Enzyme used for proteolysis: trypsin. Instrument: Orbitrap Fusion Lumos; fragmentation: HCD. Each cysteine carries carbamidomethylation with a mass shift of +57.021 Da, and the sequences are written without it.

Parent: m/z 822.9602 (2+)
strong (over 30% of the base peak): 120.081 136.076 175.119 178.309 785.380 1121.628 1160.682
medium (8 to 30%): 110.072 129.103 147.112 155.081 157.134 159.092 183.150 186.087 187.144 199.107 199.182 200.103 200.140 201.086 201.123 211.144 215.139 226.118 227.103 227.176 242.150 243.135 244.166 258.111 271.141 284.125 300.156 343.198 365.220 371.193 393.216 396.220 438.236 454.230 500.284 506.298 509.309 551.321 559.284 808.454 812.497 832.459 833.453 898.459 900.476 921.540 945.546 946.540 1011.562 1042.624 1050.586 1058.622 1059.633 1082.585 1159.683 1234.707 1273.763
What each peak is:
y1 +K: 147.112
y4 +SFG: 438.236
y5 +I: 551.321
y8 +SGI: 808.454
y9 +I: 921.540
y10 +E: 1050.586
y11 +A: 1121.628
y12 +L: 1234.707
b2 +EP: 227.103
y1-H2O: 129.103
y8-NH3^2: 396.220
b4-H2O: 393.216
b5-H2O: 506.298
a2: 199.107
immonium F: 120.081
Proposed peptide: EPAILAEISGIISFGK (90%)
Modified residues: none
Formula: C76H125N17O23
Cleavages seen: 9 of 15
Neutral mass: 1643.906 Da